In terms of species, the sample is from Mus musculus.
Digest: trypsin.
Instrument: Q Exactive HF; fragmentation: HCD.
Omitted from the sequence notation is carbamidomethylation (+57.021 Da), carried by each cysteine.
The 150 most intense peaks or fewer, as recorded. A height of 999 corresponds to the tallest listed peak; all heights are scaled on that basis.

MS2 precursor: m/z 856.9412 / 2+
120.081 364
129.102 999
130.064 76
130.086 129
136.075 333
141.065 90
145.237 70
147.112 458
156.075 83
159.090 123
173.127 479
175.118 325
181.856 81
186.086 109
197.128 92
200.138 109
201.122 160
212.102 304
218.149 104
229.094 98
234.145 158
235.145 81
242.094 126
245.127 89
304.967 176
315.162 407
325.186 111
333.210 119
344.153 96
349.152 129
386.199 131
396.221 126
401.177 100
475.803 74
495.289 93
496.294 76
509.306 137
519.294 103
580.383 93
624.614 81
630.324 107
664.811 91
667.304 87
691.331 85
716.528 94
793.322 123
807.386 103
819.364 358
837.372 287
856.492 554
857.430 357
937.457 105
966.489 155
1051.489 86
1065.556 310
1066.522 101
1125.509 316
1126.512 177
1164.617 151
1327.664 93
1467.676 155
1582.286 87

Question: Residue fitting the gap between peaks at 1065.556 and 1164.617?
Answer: The observed gap, 99.061, agrees with the residue mass of valine (V), 99.068.

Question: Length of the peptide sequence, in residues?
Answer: The peptide has 16 residues.

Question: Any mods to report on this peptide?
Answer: Nope.

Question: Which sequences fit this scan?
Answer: SINAYVVFKDESAAAK
ID confidence: 0.99

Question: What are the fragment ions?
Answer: 120.081: immonium F, 129.102: y1-18, 130.086: y1-17, 136.075: immonium Y, 147.112: y1, 173.127: a2, 200.138: y2-18, 201.122: b2, 218.149: y2, 315.162: b3, 349.152: int(NAY), 386.199: b4, 630.324: b6-18, 691.331: y7, 966.489: y9, 1065.556: y10, 1164.617: y11, 1327.664: y12

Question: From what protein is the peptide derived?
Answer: RNA-binding protein 34 (Rbm34, Q8C5L7), residues 247 to 262.

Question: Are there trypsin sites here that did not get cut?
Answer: 1 missed: after K9.